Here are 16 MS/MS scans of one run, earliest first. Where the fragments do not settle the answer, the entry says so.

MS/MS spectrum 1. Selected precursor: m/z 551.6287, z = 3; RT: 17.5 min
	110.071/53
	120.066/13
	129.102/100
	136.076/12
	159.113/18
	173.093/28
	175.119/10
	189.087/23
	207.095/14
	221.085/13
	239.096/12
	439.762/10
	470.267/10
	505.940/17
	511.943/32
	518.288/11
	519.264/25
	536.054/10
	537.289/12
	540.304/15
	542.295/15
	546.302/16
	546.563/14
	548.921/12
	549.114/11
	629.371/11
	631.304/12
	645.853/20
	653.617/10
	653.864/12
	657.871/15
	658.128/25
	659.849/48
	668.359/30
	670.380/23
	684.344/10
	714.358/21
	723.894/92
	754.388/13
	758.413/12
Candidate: TAQRQEIRTAYKST [0.90]
Molecular formula: C69H117N23O24; Monoisotopic mass: 1651.8642 Da; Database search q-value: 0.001
Interpreted peaks:
120.066	y1
136.076	Y immonium
173.093	b2
189.087	y2-H2O
207.095	y2
470.267	y8++
659.849	b11++
668.359	y11-NH3++
714.358	b6
723.894	b12++
758.413	b13-H2O++

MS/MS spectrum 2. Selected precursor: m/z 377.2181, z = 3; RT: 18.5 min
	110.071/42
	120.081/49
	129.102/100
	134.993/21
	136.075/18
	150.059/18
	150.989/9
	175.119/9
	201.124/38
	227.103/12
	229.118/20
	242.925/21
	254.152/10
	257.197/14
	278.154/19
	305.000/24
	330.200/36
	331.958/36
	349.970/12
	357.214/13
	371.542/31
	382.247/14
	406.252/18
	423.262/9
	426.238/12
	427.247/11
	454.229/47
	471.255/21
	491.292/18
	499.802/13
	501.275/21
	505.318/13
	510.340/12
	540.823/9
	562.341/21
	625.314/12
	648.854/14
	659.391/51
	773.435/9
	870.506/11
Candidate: KDLNPGVKKM [0.99]
Molecular formula: C49H88N14O14S; Monoisotopic mass: 1128.6325 Da; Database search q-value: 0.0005
Interpreted peaks:
150.059	y1
227.103	b2-NH3
254.152	internal PGV
278.154	y2
330.200	y6++
357.214	b3
371.542	parent-NH3+++
382.247	internal PGVK
406.252	y3
454.229	b4-NH3
471.255	b4
501.275	y9++
505.318	y4
510.340	internal PGVKK
562.341	y5
659.391	y6
773.435	y7

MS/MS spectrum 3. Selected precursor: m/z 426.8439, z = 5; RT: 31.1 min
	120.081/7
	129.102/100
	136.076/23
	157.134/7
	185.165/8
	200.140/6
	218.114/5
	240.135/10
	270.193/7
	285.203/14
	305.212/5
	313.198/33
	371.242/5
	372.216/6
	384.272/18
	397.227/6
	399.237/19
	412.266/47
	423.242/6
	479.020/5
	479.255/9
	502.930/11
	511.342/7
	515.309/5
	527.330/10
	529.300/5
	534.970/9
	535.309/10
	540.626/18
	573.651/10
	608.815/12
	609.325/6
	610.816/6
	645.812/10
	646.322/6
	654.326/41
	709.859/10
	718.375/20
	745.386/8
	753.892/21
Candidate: RGVVVLAKSYNEQRIRQN [0.90]
Molecular formula: C91H156N32O27; Monoisotopic mass: 2129.1818 Da; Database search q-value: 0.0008
Interpreted peaks:
136.076	Y immonium
200.140	internal AK
270.193	internal RI
285.203	a3
313.198	b3
384.272	a4
412.266	b4
423.242	parent-H2O^5
479.255	y11+++
502.930	y12+++
540.626	y13+++
573.651	y14+++
610.816	y9++
645.812	y10-NH3++
654.326	y10++
709.859	y11-NH3++
718.375	y11++
745.386	y12-NH3++
753.892	y12++

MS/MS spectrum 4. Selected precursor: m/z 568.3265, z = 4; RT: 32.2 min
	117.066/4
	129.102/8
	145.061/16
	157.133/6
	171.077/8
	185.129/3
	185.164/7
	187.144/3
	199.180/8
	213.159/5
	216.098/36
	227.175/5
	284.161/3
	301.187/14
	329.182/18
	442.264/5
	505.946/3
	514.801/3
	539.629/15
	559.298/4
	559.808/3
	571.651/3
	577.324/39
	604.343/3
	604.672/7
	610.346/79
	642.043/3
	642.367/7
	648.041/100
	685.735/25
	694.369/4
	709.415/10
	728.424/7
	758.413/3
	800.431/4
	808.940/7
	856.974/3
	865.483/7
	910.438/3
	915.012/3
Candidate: SGAIIVLTKSGRSAHQVARYR [0.90]
Molecular formula: C98H168N34O28; Monoisotopic mass: 2269.2767 Da; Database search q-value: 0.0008
Interpreted peaks:
117.066	a2
145.061	b2
157.133	internal AI-CO
185.129	internal AI
185.164	internal IV-CO
199.180	internal II-CO
213.159	internal IV
216.098	b3
227.175	internal II
301.187	a4
329.182	b4
442.264	b5
505.946	y13+++
539.629	y14+++
577.324	y15+++
610.346	y16+++
648.041	y17+++
685.735	y18+++
694.369	y12++
709.415	y19+++
728.424	y20+++
758.413	y13++
800.431	y14-NH3++
808.940	y14++
856.974	y15-NH3++
865.483	y15++
915.012	y16++

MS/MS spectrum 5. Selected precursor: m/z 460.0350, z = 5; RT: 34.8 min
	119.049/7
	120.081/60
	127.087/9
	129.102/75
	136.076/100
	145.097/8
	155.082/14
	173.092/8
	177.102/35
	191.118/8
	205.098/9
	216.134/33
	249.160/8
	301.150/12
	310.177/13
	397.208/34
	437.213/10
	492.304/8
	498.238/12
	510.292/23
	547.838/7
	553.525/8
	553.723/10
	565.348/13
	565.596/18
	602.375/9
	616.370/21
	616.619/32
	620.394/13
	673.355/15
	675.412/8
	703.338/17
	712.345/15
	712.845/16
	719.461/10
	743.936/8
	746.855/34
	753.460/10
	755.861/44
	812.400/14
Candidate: AFKKDTGDTRESSSIYISKY [0.90]
Molecular formula: C101H158N26O35; Monoisotopic mass: 2295.1383 Da; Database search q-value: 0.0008
Interpreted peaks:
120.081	F immonium
136.076	Y immonium
191.118	a2
216.134	internal SK
310.177	y2
397.208	y3
510.292	y4
673.355	y5
703.338	b13-H2O++
712.345	b13++
712.845	b13++ isotope
746.855	b14-H2O++
755.861	b14++
812.400	b15++

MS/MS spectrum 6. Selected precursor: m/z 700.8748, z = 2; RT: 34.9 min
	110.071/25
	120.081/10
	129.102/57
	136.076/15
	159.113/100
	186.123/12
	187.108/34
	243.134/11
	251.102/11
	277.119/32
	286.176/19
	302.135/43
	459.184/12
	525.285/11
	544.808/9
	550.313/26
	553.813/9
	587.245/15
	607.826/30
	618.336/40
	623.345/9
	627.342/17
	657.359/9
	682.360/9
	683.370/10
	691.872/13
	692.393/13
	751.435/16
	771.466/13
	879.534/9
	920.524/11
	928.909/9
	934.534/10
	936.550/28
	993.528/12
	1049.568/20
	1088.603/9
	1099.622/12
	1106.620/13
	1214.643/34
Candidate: SVDYGKKSKLEF [0.99]
Molecular formula: C64H101N15O20; Monoisotopic mass: 1399.7347 Da; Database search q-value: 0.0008
Interpreted peaks:
120.081	F immonium
136.076	Y immonium
159.113	a2
186.123	internal GK
187.108	b2
243.134	internal LE
277.119	y2-H2O
302.135	b3
544.808	b10-H2O++
550.313	y9++
553.813	b10++
607.826	y10++
618.336	b11++
623.345	y5
657.359	y11++
691.872	parent-H2O++
751.435	y6
879.534	y7
936.550	y8
993.528	b9
1088.603	b10-H2O
1099.622	y9
1106.620	b10
1214.643	y10

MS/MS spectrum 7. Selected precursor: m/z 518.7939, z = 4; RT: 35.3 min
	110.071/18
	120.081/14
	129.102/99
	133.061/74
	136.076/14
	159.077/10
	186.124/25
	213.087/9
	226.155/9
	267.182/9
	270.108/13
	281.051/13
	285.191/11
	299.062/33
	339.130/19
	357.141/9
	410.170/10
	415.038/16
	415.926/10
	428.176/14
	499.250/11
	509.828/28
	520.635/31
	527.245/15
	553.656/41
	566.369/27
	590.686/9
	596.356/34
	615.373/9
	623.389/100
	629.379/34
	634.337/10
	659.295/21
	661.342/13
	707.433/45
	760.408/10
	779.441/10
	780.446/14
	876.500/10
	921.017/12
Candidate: PKKKPTPIQLNPAPDGSAVN [0.90]
Molecular formula: C92H154N26O28; Monoisotopic mass: 2071.1426 Da; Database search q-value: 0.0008
Interpreted peaks:
133.061	y1
226.155	b2
270.108	internal PDG
357.141	internal PDGS
415.926	b11+++
428.176	internal PDGSA
509.828	b9++
527.245	internal PDGSAV
566.369	b10++
623.389	b11++
659.295	y7
707.433	b13++
876.500	b17-H2O++
921.017	b18++

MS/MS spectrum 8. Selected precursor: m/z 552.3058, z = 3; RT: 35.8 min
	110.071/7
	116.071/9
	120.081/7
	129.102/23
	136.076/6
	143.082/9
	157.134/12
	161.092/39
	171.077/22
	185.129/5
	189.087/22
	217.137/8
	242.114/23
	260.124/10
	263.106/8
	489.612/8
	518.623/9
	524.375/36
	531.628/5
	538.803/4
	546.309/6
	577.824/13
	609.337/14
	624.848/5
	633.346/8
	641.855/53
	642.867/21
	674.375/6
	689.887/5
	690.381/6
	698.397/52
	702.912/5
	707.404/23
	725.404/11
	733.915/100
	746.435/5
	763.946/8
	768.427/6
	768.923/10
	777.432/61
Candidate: TSAIQNRFKYARVT [0.99]
Molecular formula: C73H119N23O21; Monoisotopic mass: 1653.8951 Da; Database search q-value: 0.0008
Interpreted peaks:
120.081	F immonium
136.076	Y immonium
157.134	internal AI-CO
161.092	a2
171.077	b2-H2O
185.129	internal AI
189.087	b2
242.114	b3-H2O
260.124	b3
489.612	y12+++
518.623	y13+++
577.824	y9++
609.337	y5
633.346	y10-NH3++
641.855	y10++
689.887	y11-NH3++
698.397	y11++
725.404	y12-NH3++
733.915	y12++
768.427	b13++
768.923	y13-NH3++
777.432	y13++

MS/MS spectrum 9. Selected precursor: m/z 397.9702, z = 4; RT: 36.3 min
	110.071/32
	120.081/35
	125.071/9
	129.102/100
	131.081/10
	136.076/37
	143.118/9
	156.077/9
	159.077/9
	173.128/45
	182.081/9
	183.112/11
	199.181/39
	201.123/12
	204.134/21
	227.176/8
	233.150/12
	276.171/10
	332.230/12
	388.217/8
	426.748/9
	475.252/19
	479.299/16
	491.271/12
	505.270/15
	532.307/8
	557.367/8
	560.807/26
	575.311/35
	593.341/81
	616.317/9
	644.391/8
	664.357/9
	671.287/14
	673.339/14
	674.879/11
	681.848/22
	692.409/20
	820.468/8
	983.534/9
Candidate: LLNQHYQVNFKGK [0.99]
Molecular formula: C73H113N21O19; Monoisotopic mass: 1587.8522 Da; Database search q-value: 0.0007
Interpreted peaks:
110.071	H immonium
120.081	F immonium
129.102	y1-H2O
136.076	Y immonium
199.181	a2
204.134	y2
227.176	b2
276.171	internal FK
332.230	y3
479.299	y4
593.341	y5
616.317	y10-NH3++
673.339	y11-NH3++
681.848	y11++
692.409	y6
820.468	y7
983.534	y8

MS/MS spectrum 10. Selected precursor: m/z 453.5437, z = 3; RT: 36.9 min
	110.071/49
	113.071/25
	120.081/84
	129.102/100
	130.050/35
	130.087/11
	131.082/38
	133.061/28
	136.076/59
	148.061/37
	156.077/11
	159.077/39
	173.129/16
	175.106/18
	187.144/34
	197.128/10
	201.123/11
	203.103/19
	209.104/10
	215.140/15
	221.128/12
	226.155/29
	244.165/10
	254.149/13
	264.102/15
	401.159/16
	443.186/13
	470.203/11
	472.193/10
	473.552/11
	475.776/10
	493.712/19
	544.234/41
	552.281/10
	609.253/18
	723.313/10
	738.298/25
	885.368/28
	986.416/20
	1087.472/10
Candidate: GTITTFEHAHNM [0.99]
Molecular formula: C58H87N17O19S; Monoisotopic mass: 1357.6085 Da; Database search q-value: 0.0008
Interpreted peaks:
110.071	H immonium
120.081	F immonium
131.082	a2
159.077	b2
175.106	internal TT-CO
187.144	internal TI-CO
197.128	internal TI-H2O
203.103	internal TT
209.104	internal HA
215.140	internal TI
244.165	a3
254.149	b3-H2O
264.102	y2
401.159	y3
443.186	y7++
472.193	y4
493.712	y8++
544.234	y9++
609.253	y5
738.298	y6
885.368	y7
986.416	y8
1087.472	y9

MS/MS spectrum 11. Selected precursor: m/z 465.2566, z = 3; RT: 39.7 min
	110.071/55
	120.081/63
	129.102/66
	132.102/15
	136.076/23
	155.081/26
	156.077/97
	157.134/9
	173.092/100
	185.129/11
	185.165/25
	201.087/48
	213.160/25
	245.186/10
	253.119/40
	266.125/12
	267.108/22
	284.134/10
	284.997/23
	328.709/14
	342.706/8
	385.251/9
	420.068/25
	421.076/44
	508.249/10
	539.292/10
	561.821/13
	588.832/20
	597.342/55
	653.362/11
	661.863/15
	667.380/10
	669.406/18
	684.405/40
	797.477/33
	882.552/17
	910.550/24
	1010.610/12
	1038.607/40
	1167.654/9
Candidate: AEALRSLQQLQH [0.90]
Molecular formula: C59H100N20O19; Monoisotopic mass: 1392.7474 Da; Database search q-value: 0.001
Interpreted peaks:
110.071	H immonium
156.077	y1
157.134	internal AL-CO
173.092	a2
185.129	internal AL
201.087	b2
266.125	y2-H2O
267.108	y2-NH3
284.134	y2
508.249	y4-NH3
561.821	y9++
588.832	y10-NH3++
597.342	y10++
661.863	y11++

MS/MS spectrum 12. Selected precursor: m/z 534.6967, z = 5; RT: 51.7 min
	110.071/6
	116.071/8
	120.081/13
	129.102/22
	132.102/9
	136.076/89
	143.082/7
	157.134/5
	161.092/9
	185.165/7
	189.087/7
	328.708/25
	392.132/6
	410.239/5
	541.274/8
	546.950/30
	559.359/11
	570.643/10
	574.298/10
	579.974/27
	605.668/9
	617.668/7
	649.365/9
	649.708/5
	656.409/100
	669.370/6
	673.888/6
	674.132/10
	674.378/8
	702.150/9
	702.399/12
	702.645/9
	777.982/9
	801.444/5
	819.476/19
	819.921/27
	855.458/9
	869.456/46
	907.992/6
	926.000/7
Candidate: KDKPHNIFKRDGSDVIYPARISL [0.90]
Molecular formula: C120H193N35O34; Monoisotopic mass: 2668.4449 Da; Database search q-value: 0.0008
Interpreted peaks:
110.071	H immonium
120.081	F immonium
132.102	y1
136.076	Y immonium
328.708	y6++
410.239	y7++
546.950	b14+++
559.359	y5
579.974	b15+++
617.668	b16+++
656.409	y6
819.476	y7
819.921	b14++
869.456	b15++
926.000	b16++

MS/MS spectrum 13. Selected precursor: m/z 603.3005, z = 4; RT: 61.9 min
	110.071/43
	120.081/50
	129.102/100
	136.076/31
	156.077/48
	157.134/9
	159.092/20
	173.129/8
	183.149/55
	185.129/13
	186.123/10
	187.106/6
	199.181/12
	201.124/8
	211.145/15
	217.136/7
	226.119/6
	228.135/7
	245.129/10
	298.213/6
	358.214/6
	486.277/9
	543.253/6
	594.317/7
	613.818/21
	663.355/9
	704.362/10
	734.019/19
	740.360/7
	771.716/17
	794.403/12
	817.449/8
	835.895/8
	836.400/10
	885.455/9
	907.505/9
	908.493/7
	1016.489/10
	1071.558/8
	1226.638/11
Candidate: PLGGWTKDDDVPLMWRMKQH [0.90]
Molecular formula: C108H164N30O29S2; Monoisotopic mass: 2409.1722 Da; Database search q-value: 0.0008
Interpreted peaks:
110.071	H immonium
156.077	y1
159.092	W immonium
183.149	a2
211.145	b2
228.135	internal LGG
543.253	b10++
613.818	y9++
663.355	y10++
734.019	y18+++
771.716	y19+++
835.895	y13++
836.400	y13++ isotope
885.455	y6
1016.489	y7
1226.638	y9

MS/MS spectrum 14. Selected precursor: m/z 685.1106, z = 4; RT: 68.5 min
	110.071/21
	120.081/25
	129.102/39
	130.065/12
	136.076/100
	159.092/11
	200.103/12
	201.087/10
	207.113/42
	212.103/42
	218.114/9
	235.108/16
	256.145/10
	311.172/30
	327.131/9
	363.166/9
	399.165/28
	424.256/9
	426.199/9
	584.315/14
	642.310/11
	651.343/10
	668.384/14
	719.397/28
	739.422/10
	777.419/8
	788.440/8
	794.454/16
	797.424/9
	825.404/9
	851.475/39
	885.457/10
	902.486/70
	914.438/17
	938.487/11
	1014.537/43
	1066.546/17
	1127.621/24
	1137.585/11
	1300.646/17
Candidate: YAQIRVGNPWDPNVLYGPLHTKQA [0.90]
Molecular formula: C126H189N35O34; Monoisotopic mass: 2736.4136 Da; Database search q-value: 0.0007
Interpreted peaks:
110.071	H immonium
136.076	Y immonium
159.092	W immonium
200.103	y2-H2O
201.087	y2-NH3
207.113	a2
212.103	internal NP
218.114	y2
235.108	b2
311.172	internal PNV
327.131	internal DPN
363.166	b3
399.165	internal PWD
424.256	internal PNVL
426.199	internal DPNV
584.315	y5
642.310	b11-NH3++
719.397	y13++
777.419	y7-NH3
788.440	b7
794.454	y7
851.475	y8
885.457	b8-NH3
902.486	b8
1014.537	y9
1127.621	y10
1137.585	b20-NH3++
1300.646	b11

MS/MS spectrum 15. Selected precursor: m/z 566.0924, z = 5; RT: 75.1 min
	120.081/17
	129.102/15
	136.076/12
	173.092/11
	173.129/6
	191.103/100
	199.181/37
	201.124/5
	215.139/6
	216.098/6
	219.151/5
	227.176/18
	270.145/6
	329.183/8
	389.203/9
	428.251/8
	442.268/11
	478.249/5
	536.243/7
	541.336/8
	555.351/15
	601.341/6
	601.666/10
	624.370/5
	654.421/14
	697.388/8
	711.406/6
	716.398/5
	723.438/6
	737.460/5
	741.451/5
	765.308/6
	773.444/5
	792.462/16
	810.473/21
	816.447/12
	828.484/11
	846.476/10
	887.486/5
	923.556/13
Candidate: [+42.0106]-SRSYNDELQFLEKINKNCWRIK [0.60]
Interpreted peaks:
120.081	F immonium
129.102	y1-H2O
136.076	Y immonium
536.243	b4
716.398	y11++
765.308	b6
846.476	y13++
Apparently also in the isolation window: LISQIVSSITA, 2+, precursor 566.33. Ions: y2 191.103, b2 227.176, b4 442.268, y5 478.249, b5 555.351, b6 654.421, b7 741.451, b8 828.484

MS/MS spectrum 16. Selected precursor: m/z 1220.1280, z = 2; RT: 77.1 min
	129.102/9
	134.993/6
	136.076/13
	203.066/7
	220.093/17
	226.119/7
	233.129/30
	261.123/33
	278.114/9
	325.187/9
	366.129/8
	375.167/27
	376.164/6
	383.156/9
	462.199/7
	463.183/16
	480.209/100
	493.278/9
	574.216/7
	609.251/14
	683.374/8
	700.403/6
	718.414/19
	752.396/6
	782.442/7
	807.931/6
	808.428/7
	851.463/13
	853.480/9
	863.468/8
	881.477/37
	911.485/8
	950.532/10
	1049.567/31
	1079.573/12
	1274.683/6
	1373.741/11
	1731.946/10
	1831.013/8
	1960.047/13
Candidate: KLEFSIYPAPQVSTAVVEPYNS [0.90]
Molecular formula: C113H171N25O35; Monoisotopic mass: 2438.2369 Da; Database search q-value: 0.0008
Interpreted peaks:
136.076	Y immonium
203.066	y2-NH3
220.093	y2
226.119	internal PQ
233.129	internal YP-CO
261.123	internal YP
278.114	internal YN
325.187	internal PQV
366.129	y3-NH3
375.167	internal PYN
383.156	y3
462.199	y4-H2O
463.183	y4-NH3
480.209	y4
493.278	internal PAPQV
609.251	y5
700.403	b6-H2O
718.414	b6
807.931	b15-H2O++
808.428	b15-NH3++
853.480	a7
863.468	b7-H2O
881.477	b7
1049.567	b9
1274.683	b11
1373.741	b12
1731.946	b16
1831.013	b17
1960.047	b18

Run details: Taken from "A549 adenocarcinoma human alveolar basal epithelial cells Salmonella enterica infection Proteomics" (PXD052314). The study covers Escherichia coli and Homo sapiens. The study asks whether proteasome-derived peptides act as antimicrobial defense peptides and how proteasome composition changes during bacterial infection. A549 lung epithelial cells were infected with Salmonella enterica for 1 or 4 hours in triplicate and analysed by whole-cell shotgun proteomics, peptidomics of proteasome-derived peptides (MAPP) and proteasome pull-down proteomics. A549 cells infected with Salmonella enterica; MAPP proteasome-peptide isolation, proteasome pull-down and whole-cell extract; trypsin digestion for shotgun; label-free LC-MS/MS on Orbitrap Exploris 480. The peptides were analyzed without enzymatic digestion. Run on Orbitrap Exploris 480, fragmented with HCD.